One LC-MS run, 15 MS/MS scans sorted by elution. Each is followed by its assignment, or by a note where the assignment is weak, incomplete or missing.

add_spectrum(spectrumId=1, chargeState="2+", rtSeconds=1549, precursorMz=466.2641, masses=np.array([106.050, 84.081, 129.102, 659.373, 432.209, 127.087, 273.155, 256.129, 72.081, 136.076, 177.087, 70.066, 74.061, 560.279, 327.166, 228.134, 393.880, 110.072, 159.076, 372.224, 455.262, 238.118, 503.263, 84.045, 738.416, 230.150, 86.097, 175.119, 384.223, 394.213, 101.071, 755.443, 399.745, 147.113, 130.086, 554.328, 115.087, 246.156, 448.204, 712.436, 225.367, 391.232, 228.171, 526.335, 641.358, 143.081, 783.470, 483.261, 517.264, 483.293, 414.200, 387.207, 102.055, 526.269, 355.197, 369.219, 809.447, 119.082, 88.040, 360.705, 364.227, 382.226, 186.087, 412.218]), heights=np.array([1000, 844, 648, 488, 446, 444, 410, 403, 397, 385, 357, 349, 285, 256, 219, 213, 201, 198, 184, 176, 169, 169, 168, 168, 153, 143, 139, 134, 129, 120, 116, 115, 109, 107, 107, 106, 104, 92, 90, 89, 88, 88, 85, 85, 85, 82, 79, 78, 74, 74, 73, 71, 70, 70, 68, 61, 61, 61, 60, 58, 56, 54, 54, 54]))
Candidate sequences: unknown

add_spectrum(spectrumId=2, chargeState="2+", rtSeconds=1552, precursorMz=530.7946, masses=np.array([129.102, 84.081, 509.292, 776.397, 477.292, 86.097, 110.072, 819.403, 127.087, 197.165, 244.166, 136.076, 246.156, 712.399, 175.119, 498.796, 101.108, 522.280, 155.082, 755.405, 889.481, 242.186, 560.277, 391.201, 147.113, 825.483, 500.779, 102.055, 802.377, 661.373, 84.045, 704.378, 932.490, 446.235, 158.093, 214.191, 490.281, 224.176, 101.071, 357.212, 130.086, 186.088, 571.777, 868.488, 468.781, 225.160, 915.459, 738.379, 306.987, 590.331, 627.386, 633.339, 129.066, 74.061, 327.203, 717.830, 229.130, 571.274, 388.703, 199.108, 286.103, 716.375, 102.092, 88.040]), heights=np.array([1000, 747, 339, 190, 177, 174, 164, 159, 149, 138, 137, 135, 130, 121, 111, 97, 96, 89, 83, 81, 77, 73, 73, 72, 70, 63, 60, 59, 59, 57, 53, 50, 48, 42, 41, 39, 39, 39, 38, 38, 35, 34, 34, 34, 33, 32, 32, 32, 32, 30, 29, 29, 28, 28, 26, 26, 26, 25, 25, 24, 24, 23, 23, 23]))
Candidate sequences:
- KIDAAK(carb)M(ox)PK (confidence 85%)
Peak annotations:
84.081	immonium K-NH3
86.097	immonium L/I
88.040	immonium D
101.108	a1
129.102	y1-H2O
130.086	y1-NH3
147.113	y1
214.191	a2
224.176	b2-H2O
225.160	b2-NH3
242.186	b2
244.166	y2
327.203	y3-CH4SO
357.212	b3
391.201	y3
498.796	precursor-CH4SO²⁺
522.280	precursor-NH3²⁺
633.339	y5
704.378	y6
755.405	y7-CH4SO
802.377	y7-NH3
819.403	y7
868.488	y8-CH4SO
915.459	y8-NH3
932.490	y8

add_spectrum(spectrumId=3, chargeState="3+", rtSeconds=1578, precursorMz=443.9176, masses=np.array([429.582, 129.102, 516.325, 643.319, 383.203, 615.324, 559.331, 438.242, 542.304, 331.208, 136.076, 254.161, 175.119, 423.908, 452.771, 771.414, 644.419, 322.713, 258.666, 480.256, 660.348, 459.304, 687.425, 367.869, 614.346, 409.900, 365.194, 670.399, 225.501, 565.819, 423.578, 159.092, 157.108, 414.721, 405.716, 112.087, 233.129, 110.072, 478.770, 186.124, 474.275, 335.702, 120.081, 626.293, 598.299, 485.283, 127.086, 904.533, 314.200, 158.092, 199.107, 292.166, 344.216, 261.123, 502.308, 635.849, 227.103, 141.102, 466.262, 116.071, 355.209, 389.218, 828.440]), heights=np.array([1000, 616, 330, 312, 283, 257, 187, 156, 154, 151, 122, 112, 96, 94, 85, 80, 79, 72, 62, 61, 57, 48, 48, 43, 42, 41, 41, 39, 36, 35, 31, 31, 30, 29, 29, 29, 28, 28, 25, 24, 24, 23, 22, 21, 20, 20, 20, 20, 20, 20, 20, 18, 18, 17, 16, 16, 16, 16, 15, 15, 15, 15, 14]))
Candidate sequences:
- RPEPYKGK(carb)GVR (confidence 90%)
Peak annotations:
112.087	immonium R-NH3
136.076	immonium Y
157.108	y1-H2O
158.092	y1-NH3
175.119	y1
254.161	b2
331.208	y3
335.702	y6-NH3²⁺
344.216	y6²⁺
355.209	a3
365.194	b3-H2O
383.203	b3
389.218	internal PYK
405.716	b7-H2O²⁺
414.721	b7²⁺
438.242	precursor-NH3³⁺
474.275	y8²⁺
480.256	b4
485.283	y4-NH3
502.308	y4
542.304	y5-NH3
559.331	y5
615.324	a5
626.293	b5-NH3
643.319	b5
670.399	y6-NH3
687.425	y6
771.414	b6
828.440	b7

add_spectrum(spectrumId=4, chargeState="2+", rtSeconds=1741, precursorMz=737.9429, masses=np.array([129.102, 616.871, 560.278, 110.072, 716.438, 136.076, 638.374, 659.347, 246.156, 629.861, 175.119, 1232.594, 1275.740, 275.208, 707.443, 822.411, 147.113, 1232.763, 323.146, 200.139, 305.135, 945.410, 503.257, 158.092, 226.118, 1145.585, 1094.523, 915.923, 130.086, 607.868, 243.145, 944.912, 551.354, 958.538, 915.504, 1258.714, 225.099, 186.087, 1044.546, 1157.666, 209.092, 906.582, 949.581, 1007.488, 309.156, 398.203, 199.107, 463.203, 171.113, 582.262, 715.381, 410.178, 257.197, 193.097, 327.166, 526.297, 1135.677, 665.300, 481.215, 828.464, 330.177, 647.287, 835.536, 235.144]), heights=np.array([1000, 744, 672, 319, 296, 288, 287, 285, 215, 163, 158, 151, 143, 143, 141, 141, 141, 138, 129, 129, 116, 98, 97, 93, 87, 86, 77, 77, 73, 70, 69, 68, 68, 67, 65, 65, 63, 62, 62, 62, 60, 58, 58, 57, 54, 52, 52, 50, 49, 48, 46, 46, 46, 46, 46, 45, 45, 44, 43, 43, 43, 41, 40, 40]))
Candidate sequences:
- AKPTQAK(carb)GVYIKK (confidence 45%)
- AK(carb)PTQAKGVYIKK (confidence 5%)
Peak annotations (best match):
129.102	y1-H2O
130.086	y1-NH3
136.076	immonium Y
147.113	y1
200.139	b2
257.197	y2-H2O
275.208	y2
309.156	internal PTQ-H2O
327.166	internal PTQ
398.203	internal PTQA
526.297	b5
551.354	y4
629.861	y11-NH3²⁺
638.374	y11²⁺
707.443	y6
949.581	y8
1258.714	y11-NH3
1275.740	y11

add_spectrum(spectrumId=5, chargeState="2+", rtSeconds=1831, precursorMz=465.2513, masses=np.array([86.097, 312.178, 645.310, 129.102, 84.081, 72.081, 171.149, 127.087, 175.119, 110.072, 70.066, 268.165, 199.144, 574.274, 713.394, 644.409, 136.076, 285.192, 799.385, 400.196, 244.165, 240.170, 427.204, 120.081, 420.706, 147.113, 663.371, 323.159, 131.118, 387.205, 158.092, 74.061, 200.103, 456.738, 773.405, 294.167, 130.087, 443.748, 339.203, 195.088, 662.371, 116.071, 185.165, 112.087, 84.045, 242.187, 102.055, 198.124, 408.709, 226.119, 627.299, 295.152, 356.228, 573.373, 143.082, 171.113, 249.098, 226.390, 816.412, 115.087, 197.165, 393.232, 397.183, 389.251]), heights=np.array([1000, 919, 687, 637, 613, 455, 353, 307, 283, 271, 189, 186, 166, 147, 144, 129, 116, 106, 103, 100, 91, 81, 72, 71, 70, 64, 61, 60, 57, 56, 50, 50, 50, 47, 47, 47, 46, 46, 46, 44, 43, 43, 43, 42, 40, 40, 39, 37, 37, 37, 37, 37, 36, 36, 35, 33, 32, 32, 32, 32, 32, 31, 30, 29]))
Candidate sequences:
- LK(carb)AFDHR (confidence 85%)
Peak annotations:
86.097	immonium L/I
110.072	immonium H
112.087	immonium R-NH3
120.081	immonium F
158.092	y1-NH3
175.119	y1
268.165	b2-NH3
285.192	b2
294.167	y2-H2O
295.152	y2-NH3
312.178	y2
323.159	y5²⁺
339.203	b3-NH3
356.228	b3
400.196	y6-NH3²⁺
408.709	y6²⁺
427.204	y3
456.738	precursor-NH3²⁺
574.274	y4
627.299	y5-H2O
645.310	y5
799.385	y6-NH3
816.412	y6

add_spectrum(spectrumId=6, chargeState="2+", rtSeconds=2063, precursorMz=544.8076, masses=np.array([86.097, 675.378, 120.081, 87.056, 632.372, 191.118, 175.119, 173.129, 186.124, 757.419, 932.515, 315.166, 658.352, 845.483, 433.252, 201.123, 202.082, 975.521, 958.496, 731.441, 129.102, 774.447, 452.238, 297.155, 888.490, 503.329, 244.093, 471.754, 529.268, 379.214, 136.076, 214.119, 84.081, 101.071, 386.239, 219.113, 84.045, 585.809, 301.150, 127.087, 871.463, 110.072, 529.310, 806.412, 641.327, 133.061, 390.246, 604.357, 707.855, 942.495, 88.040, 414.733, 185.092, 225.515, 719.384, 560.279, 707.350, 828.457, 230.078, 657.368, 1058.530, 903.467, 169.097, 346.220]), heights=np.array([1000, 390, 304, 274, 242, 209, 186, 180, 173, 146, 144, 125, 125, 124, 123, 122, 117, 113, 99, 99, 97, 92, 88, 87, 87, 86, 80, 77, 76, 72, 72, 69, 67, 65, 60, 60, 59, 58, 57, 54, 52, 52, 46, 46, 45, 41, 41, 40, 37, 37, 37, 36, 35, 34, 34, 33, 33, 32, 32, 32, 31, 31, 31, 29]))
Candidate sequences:
- ISNVELSK(carb)R (confidence 90%)
Peak annotations:
84.045	immonium E-H2O
86.097	immonium L/I
87.056	immonium N
173.129	a2
175.119	y1
186.124	internal NV-CO
201.123	b2
202.082	internal SN
214.119	internal NV
297.155	b3-H2O
301.150	internal SNV
315.166	b3
346.220	y2
379.214	y6-NH3²⁺
433.252	y3
529.310	y4-NH3
657.368	y5-H2O
658.352	y5-NH3
675.378	y5
757.419	y6-NH3
774.447	y6
871.463	y7-NH3
888.490	y7
958.496	y8-NH3
975.521	y8

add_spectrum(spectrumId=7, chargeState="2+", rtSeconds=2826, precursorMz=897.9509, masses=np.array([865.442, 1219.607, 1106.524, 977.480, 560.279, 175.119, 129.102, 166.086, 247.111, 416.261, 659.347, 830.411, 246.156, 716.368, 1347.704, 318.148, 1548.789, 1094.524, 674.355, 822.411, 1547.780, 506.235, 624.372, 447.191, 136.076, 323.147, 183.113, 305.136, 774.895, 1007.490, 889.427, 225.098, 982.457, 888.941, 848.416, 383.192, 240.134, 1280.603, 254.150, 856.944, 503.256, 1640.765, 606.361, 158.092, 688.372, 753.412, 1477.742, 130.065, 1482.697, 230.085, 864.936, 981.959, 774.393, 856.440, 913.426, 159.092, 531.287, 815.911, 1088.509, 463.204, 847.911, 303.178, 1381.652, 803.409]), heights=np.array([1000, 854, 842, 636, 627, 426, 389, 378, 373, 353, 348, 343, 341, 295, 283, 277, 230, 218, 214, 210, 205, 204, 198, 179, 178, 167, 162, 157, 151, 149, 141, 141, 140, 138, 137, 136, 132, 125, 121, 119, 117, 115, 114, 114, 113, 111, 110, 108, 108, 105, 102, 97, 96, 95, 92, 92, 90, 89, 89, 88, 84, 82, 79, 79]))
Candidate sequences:
- VM(ox)AEKLEFNGQDLQR with an M+1 precursor (confidence 99%)
Peak annotations:
158.092	y1-NH3
175.119	y1
183.113	b2-CH4SO
247.111	b2
254.150	b3-CH4SO
303.178	y2
318.148	b3
383.192	b4-CH4SO
416.261	y3
447.191	b4
531.287	y4
624.372	b6-CH4SO
659.347	y5
674.355	y11²⁺
688.372	b6
716.368	y6
753.412	b7-CH4SO
774.393	y13²⁺
774.895	y13²⁺+i
815.911	y14-CH4SO²⁺
830.411	y7
847.911	y14²⁺
848.416	y14²⁺+i
865.442	precursor-CH4SO²⁺
888.941	precursor-NH3²⁺
977.480	y8
1088.509	y9-H2O
1106.524	y9
1219.607	y10
1347.704	y11
1547.780	y13
1548.789	y13+i

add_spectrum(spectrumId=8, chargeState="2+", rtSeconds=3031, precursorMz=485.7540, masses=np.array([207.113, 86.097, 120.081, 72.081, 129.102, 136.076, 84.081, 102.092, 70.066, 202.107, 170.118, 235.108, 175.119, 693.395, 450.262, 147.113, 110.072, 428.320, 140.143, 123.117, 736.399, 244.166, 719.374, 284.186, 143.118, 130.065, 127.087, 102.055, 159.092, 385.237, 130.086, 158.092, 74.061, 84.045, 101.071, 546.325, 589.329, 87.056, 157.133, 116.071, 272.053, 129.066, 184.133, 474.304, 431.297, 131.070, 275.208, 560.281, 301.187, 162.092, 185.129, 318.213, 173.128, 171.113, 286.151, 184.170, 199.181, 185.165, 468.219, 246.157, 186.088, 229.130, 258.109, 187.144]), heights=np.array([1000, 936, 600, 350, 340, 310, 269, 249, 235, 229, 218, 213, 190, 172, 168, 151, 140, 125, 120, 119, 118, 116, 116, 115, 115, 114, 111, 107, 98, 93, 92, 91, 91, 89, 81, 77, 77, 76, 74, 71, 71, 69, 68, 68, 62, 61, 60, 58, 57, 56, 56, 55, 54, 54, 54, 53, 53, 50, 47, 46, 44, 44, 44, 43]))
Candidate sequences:
- SFFDGVK(carb)K (confidence 75%)
Peak annotations:
72.081	immonium V
84.081	immonium K-NH3
120.081	immonium F
129.102	y1-H2O
130.086	y1-NH3
147.113	y1
207.113	a2
235.108	b2
301.187	y2-NH3
318.213	y2
474.304	y4
589.329	y5
719.374	y6-NH3
736.399	y6

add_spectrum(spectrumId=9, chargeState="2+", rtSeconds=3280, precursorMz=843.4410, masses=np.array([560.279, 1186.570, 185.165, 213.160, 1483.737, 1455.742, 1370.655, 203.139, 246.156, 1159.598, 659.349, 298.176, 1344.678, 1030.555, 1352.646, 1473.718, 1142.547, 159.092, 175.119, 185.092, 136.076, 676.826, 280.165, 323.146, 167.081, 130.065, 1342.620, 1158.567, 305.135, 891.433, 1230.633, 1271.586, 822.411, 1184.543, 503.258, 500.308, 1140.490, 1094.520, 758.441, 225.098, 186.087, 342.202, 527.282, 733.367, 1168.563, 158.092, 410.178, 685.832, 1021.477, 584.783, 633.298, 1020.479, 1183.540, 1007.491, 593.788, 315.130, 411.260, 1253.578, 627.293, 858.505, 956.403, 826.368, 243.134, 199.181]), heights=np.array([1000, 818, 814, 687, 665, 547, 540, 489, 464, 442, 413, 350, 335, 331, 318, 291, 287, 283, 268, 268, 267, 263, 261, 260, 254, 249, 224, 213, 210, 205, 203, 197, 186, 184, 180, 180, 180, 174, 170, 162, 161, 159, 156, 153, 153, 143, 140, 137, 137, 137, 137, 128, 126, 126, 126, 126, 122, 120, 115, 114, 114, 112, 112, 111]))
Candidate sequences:
- VLENAEGDRTTPSIIA (confidence 99%)
Peak annotations:
158.092	internal NA-CO
167.081	internal PS-H2O
185.092	internal PS
185.165	a2
186.087	internal NA
203.139	y2
213.160	b2
243.134	internal LE
280.165	internal PSI-H2O
298.176	internal PSI
315.130	internal ENA
342.202	b3
411.260	internal PSII
500.308	y5
527.282	b5
584.783	b11-H2O²⁺
593.788	b11²⁺
676.826	b13-H2O²⁺
685.832	b13²⁺
733.367	b14-H2O²⁺
858.505	y8
1030.555	y10
1159.598	y11
1168.563	b11-H2O
1186.570	b11
1230.633	y12
1344.678	y13
1352.646	b13-H2O
1370.655	b13
1455.742	a14
1473.718	y14
1483.737	b14

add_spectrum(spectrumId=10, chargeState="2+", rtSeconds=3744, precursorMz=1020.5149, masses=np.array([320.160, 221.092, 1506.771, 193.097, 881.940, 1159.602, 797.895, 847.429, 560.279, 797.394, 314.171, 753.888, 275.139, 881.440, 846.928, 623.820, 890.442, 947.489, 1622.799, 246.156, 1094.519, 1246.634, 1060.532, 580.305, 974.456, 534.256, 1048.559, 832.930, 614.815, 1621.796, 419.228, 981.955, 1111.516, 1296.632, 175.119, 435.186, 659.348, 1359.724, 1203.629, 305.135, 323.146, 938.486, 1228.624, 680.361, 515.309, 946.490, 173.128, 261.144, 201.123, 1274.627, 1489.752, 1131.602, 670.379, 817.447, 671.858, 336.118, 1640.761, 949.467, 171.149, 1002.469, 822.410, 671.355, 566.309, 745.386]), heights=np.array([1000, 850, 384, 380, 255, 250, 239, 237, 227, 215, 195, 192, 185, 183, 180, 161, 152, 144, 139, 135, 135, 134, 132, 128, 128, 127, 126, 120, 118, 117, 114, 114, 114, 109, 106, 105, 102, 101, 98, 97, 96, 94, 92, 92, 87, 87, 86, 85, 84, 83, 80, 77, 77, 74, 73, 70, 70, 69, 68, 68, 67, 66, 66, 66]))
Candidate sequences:
- GYVVDPLGKHHFENVSVE(me) (confidence 90%)
Peak annotations:
193.097	a2
221.092	b2
261.144	y2
314.171	internal VVD
320.160	b3
419.228	b4
534.256	b5
670.379	internal PLGKHH
753.888	y13²⁺
797.394	b14²⁺
797.895	b14²⁺+i
846.928	b15²⁺
847.429	b15²⁺+i
881.440	b16-H2O²⁺
881.940	b16-H2O²⁺+i
890.442	b16²⁺
974.456	y8
1048.559	b10-H2O
1111.516	y9
1203.629	b11
1296.632	y11
1489.752	y13-NH3
1506.771	y13
1621.796	y14
1622.799	y14+i

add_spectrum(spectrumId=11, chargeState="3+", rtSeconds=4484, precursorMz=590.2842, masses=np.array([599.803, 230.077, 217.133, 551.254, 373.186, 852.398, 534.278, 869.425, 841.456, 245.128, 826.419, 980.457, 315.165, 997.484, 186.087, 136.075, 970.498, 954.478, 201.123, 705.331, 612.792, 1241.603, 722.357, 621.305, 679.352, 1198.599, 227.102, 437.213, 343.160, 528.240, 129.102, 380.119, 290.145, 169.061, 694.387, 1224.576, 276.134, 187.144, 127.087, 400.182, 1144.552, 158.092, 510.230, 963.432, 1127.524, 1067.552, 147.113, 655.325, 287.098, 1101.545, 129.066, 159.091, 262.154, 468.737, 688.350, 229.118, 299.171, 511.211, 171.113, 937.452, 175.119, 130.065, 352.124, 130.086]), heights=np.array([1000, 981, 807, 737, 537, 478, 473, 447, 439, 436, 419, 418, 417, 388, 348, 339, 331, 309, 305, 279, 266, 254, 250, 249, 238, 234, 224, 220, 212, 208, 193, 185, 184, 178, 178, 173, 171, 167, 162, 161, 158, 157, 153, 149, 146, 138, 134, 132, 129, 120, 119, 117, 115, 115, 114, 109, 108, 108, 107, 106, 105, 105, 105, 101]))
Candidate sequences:
- GGDLGQPFQFK(carb)NFRD (confidence 90%)
Peak annotations:
230.077	b3
276.134	y4²⁺
290.145	y2
299.171	internal LGQ
315.165	a4
343.160	b4
373.186	internal QPF
400.182	b5
437.213	y3
510.230	b6-H2O
511.211	b6-NH3
528.240	b6
551.254	y4
612.792	y9-NH3²⁺
621.305	y9²⁺
705.331	y5-NH3
722.357	y5
852.398	y6-NH3
869.425	y6
980.457	y7-NH3
997.484	y7
1127.524	y8-NH3
1144.552	y8
1224.576	y9-NH3
1241.603	y9

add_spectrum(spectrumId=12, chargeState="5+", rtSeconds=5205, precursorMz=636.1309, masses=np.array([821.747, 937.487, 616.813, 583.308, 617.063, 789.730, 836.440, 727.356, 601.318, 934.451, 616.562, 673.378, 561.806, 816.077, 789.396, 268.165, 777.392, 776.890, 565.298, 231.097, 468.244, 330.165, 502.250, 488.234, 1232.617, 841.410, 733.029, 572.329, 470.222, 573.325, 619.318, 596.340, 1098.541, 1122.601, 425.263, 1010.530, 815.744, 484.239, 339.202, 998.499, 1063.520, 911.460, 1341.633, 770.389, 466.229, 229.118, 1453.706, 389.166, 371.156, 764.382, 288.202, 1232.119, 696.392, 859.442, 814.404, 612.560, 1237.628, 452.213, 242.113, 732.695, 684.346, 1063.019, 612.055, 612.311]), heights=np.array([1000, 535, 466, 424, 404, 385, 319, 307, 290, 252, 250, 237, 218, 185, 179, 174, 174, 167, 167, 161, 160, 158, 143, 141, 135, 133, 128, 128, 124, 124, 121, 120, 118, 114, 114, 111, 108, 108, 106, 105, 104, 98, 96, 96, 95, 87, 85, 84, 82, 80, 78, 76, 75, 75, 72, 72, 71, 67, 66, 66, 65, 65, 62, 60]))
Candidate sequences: unassigned

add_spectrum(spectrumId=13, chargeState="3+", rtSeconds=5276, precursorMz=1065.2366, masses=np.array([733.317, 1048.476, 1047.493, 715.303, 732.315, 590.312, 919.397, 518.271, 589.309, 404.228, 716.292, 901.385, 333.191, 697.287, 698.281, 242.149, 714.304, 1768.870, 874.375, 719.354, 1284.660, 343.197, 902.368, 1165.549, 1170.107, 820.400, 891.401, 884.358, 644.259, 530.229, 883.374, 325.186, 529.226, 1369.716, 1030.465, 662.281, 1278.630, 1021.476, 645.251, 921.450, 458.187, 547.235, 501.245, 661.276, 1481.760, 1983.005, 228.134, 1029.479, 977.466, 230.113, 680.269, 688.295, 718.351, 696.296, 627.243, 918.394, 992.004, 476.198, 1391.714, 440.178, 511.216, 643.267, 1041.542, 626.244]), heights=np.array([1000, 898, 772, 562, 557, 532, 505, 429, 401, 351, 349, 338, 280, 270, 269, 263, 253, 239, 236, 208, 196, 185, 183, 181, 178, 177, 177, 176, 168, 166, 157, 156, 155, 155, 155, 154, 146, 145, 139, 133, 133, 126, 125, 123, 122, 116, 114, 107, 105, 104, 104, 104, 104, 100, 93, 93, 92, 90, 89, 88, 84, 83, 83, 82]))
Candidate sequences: no reliable match

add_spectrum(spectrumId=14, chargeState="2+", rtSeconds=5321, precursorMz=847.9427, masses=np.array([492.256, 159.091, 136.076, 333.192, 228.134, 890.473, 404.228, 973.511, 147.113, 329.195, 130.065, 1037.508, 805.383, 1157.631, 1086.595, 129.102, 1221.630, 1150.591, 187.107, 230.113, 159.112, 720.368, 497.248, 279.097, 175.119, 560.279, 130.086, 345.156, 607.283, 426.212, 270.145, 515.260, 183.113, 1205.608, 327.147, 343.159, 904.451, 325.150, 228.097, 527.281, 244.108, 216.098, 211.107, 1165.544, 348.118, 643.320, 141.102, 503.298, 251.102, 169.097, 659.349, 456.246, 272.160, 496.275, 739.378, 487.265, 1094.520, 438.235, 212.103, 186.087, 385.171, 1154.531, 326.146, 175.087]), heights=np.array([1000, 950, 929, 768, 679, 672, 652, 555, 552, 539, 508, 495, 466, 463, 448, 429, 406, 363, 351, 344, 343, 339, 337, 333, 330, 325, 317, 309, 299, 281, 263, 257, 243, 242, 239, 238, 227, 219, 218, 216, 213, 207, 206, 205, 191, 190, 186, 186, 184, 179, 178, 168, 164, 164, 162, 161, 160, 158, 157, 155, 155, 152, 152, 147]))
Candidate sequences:
- SVSSLAIM(ox)GLIDFP(ox)GR (confidence 30%)
Peak annotations:
159.112	a2
169.097	b2-H2O
175.119	y1
187.107	b2
272.160	internal SLA
343.159	b4-H2O
456.246	b5-H2O
492.256	y4
527.281	b6-H2O
607.283	y5
659.349	y12-NH3²⁺
720.368	y6
890.473	y8
973.511	y9-CH4SO
1037.508	y9
1086.595	y10-CH4SO
1150.591	y10
1157.631	y11-CH4SO
1221.630	y11

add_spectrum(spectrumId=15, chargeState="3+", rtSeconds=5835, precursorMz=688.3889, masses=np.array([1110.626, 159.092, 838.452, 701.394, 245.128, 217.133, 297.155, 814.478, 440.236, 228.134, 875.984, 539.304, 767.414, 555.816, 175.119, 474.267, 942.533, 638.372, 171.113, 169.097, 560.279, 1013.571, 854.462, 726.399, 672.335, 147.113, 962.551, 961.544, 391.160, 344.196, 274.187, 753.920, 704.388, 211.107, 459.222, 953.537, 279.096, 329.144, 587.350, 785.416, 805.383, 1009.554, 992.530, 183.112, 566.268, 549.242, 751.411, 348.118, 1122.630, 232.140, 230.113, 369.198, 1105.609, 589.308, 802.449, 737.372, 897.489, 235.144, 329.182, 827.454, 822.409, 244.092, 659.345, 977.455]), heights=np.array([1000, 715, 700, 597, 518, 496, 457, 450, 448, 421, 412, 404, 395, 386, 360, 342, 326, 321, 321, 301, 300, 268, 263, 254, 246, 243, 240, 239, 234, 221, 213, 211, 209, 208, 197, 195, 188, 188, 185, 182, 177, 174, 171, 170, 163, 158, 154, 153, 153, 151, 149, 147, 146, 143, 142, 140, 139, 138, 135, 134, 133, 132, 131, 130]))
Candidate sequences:
- K(succ)VVADIAGVPAQINIAEVR (confidence 85%)
Peak annotations:
175.119	y1
228.134	internal AGV
274.187	y2
297.155	internal PAQ
474.267	y4
555.816	y10²⁺
587.350	y5
701.394	y6
726.399	b6
814.478	y7
854.462	b8
942.533	y8
953.537	b9
1013.571	y9
1110.626	y10

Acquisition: The protease here was trypsin. MS/MS on Q Exactive HF, fragmentation by HCD.